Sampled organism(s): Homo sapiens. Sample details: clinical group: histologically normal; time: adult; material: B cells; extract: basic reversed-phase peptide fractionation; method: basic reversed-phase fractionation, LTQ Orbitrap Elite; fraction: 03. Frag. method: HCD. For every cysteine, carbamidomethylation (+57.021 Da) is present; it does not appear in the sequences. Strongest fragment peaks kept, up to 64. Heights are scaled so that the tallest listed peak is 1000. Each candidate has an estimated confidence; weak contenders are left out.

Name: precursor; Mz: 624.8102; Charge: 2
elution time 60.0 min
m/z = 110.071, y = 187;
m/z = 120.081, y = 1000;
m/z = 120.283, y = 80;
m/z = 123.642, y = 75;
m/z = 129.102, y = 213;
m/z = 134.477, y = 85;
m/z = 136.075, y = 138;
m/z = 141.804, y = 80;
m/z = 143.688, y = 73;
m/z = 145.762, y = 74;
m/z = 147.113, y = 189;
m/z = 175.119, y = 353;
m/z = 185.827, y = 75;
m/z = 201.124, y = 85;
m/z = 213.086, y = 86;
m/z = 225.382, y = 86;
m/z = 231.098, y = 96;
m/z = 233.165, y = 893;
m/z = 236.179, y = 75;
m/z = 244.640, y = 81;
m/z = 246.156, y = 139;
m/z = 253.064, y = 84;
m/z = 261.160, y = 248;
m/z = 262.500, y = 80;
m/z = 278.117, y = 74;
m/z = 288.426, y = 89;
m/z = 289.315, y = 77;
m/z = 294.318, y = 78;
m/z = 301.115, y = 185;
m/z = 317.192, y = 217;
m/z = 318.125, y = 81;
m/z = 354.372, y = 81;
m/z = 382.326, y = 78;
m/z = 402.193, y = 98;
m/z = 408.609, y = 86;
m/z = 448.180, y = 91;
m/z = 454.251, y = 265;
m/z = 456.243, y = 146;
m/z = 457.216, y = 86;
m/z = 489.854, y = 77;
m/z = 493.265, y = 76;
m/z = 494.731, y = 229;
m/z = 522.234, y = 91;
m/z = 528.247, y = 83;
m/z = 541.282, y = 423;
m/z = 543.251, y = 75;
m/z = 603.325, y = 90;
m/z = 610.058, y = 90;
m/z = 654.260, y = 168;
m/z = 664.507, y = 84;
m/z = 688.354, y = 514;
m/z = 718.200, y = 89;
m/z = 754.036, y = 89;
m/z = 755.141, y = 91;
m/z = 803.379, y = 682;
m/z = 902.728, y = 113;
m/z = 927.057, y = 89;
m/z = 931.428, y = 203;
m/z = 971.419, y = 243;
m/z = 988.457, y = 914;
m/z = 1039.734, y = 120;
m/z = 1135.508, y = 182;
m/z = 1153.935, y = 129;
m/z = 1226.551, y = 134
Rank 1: LFGQDFSHAAR
Confidence in the match: 99%
Elemental formula: C56H81N17O16; Bonds covered: 9 of 10; Protein match: Rho GTPase-activating protein 45 (ARHGAP45, Q92619); Protein positions: 758-768; Neutral mass: 1247.606 Da
Matched peaks:
m/z = 110.071, y = 187, assignment = imm. H;
m/z = 120.081, y = 1000, assignment = imm. F;
m/z = 120.283, y = 80, assignment = unassigned;
m/z = 123.642, y = 75, assignment = unassigned;
m/z = 129.102, y = 213, assignment = unassigned;
m/z = 134.477, y = 85, assignment = unassigned;
m/z = 136.075, y = 138, assignment = unassigned;
m/z = 141.804, y = 80, assignment = unassigned;
m/z = 143.688, y = 73, assignment = unassigned;
m/z = 145.762, y = 74, assignment = unassigned;
m/z = 147.113, y = 189, assignment = unassigned;
m/z = 175.119, y = 353, assignment = y1;
m/z = 185.827, y = 75, assignment = unassigned;
m/z = 201.124, y = 85, assignment = unassigned;
m/z = 213.086, y = 86, assignment = unassigned;
m/z = 225.382, y = 86, assignment = unassigned;
m/z = 231.098, y = 96, assignment = unassigned;
m/z = 233.165, y = 893, assignment = a2;
m/z = 236.179, y = 75, assignment = unassigned;
m/z = 244.640, y = 81, assignment = unassigned;
m/z = 246.156, y = 139, assignment = y2;
m/z = 253.064, y = 84, assignment = unassigned;
m/z = 261.160, y = 248, assignment = b2;
m/z = 262.500, y = 80, assignment = unassigned;
m/z = 278.117, y = 74, assignment = unassigned;
m/z = 288.426, y = 89, assignment = unassigned;
m/z = 289.315, y = 77, assignment = unassigned;
m/z = 294.318, y = 78, assignment = unassigned;
m/z = 301.115, y = 185, assignment = int GQD;
m/z = 317.192, y = 217, assignment = y3;
m/z = 318.125, y = 81, assignment = unassigned;
m/z = 354.372, y = 81, assignment = unassigned;
m/z = 382.326, y = 78, assignment = unassigned;
m/z = 402.193, y = 98, assignment = y7²⁺;
m/z = 408.609, y = 86, assignment = unassigned;
m/z = 448.180, y = 91, assignment = int FGQD;
m/z = 454.251, y = 265, assignment = y4;
m/z = 456.243, y = 146, assignment = unassigned;
m/z = 457.216, y = 86, assignment = y8-H2O²⁺;
m/z = 489.854, y = 77, assignment = unassigned;
m/z = 493.265, y = 76, assignment = unassigned;
m/z = 494.731, y = 229, assignment = y9²⁺;
m/z = 522.234, y = 91, assignment = unassigned;
m/z = 528.247, y = 83, assignment = unassigned;
m/z = 541.282, y = 423, assignment = y5;
m/z = 543.251, y = 75, assignment = b5-H2O;
m/z = 603.325, y = 90, assignment = unassigned;
m/z = 610.058, y = 90, assignment = unassigned;
m/z = 654.260, y = 168, assignment = unassigned;
m/z = 664.507, y = 84, assignment = unassigned;
m/z = 688.354, y = 514, assignment = y6;
m/z = 718.200, y = 89, assignment = unassigned;
m/z = 754.036, y = 89, assignment = unassigned;
m/z = 755.141, y = 91, assignment = unassigned;
m/z = 803.379, y = 682, assignment = y7;
m/z = 902.728, y = 113, assignment = unassigned;
m/z = 927.057, y = 89, assignment = unassigned;
m/z = 931.428, y = 203, assignment = y8;
m/z = 971.419, y = 243, assignment = y9-NH3;
m/z = 988.457, y = 914, assignment = y9;
m/z = 1039.734, y = 120, assignment = unassigned;
m/z = 1135.508, y = 182, assignment = unassigned;
m/z = 1153.935, y = 129, assignment = unassigned;
m/z = 1226.551, y = 134, assignment = unassigned